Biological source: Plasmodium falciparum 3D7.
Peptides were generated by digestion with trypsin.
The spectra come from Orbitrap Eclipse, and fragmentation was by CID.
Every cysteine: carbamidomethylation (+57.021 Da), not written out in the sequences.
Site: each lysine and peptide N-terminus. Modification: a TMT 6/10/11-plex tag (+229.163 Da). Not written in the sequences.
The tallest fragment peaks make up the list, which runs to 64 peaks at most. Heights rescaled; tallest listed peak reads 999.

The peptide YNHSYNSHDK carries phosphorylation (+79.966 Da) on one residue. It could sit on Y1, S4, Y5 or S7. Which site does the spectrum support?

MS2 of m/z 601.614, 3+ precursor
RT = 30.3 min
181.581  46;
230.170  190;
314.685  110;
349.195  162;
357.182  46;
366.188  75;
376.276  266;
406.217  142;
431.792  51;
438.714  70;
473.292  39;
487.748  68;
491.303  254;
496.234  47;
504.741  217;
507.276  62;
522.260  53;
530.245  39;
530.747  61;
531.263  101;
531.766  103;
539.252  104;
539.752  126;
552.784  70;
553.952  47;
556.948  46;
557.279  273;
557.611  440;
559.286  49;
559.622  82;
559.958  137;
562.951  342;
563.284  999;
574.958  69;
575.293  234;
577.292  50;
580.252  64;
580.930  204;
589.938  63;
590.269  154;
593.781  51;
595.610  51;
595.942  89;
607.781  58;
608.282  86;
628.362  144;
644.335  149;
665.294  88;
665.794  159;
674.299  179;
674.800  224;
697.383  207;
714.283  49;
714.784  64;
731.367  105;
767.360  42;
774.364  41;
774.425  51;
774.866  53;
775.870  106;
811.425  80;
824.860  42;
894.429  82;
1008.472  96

Position of the modification: S7. Written out: YNHSYNS(+79.97)HDK. The observation of b6++ at 504.741, b5 at 894.429 and b6 at 1008.472 is consistent with S7 and inconsistent with Y5. Evidence: b6++ at 504.741, b4 at 731.367 and b6 at 1008.472. Fits S7. Does not fit S4. The ions b6++ at 504.741, b3 at 644.335 and b4 at 731.367 fit S7 and not Y1.

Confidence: secure, 99%
What each peak is:
230.170  cleaved tag
314.685  y3++
349.195  y4-H3PO4++
357.182  b4-H2O++
366.188  b4++
376.276  y1
406.217  y5-H3PO4++
438.714  b5-H2O++
473.292  y2-H2O
487.748  y6-H3PO4++
491.303  y2
504.741  b6++
507.276  b2
531.263  y7-H3PO4++
531.766  y7-H3PO4++ 13C
539.252  b7-H3PO4++
539.752  b7-H3PO4++ 13C
580.252  y7++
595.610  p-H2O+++
595.942  p-NH3+++
607.781  b8-H3PO4++
608.282  b8-H3PO4++ 13C
628.362  y3
644.335  b3
665.294  b9-H3PO4++
697.383  y4-H3PO4
714.283  b9++
714.784  b9++ 13C
731.367  b4
811.425  y5-H3PO4
894.429  b5
1008.472  b6